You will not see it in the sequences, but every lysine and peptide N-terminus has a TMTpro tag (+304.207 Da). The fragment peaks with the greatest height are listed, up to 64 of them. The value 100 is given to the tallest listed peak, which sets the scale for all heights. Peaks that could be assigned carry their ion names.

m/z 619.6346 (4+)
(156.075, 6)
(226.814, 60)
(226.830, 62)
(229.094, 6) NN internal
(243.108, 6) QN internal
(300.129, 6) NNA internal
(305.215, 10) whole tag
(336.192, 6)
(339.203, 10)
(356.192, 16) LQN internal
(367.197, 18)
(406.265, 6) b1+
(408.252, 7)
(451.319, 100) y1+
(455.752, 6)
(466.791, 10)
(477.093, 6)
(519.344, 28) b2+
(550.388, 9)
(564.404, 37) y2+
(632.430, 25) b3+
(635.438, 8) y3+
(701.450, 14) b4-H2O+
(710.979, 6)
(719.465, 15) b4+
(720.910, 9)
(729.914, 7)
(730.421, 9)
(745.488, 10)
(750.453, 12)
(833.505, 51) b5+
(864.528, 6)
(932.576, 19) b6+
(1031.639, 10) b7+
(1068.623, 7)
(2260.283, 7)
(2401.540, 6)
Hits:
1) TILSNVVLQNLINNAIK: 99%
Modifications: only the fixed ones; Mass error: +0.5 ppm; Intensity explained: 56%; Protein match: histidine kinase (Bd1335, Q6MNC4); Residues whose order the peaks leave open: L8-N14

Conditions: The origin of the sample is Bdellovibrio bacteriovorus HD100. Sample details: strain: HD100 and K-12 MG1655; material: cell pellet; genotype: wild type; medium: Ca/HEPES buffer. Enzymatic digestion was performed using trypsin. The measurements were made on Orbitrap Fusion Lumos.